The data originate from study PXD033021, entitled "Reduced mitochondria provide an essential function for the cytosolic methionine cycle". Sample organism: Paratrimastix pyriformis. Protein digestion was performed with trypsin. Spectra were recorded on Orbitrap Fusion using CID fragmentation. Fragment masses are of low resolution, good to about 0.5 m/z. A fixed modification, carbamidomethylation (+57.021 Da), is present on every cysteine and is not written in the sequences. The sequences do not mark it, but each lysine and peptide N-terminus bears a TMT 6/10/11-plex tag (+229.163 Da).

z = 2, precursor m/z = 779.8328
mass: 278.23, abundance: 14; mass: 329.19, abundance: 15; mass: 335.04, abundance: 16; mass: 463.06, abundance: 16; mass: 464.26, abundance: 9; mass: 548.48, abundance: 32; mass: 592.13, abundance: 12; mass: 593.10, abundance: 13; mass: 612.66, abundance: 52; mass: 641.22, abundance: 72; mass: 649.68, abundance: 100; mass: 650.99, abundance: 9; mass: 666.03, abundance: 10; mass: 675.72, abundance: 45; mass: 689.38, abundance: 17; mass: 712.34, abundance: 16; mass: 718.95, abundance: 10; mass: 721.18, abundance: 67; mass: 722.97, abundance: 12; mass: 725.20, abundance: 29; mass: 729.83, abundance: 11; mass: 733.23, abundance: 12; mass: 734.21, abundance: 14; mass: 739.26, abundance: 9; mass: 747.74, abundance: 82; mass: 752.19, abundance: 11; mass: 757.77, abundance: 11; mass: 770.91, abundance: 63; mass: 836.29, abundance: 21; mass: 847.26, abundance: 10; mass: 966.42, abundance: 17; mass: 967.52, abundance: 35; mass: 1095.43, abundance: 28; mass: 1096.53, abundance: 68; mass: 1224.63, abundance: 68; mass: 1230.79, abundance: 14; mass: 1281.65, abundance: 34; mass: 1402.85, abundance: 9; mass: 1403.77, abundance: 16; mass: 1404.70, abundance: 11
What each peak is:
278.23: y2
329.19: b1
335.04: y3
463.06: y4
592.13: y5
689.38: b4
770.91: precursor-18^2
836.29: b5
967.52: b6
1096.53: b7
1224.63: b8
1281.65: b9
Best match: VCQ[+0.9840]AM[+15.9949]MEQGCV (prob. 90%)
Calculated mass: 1557.6498 Da; Mass error: +0.8 ppm; Cleavages seen: 7 of 10; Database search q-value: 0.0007; Protein: Glutamate dehydrogenase (PAPYR_6291, A0ABQ8UHX7); Position in protein: 437-447; Organism: Paratrimastix pyriformis; Neutral mass: 1557.651 Da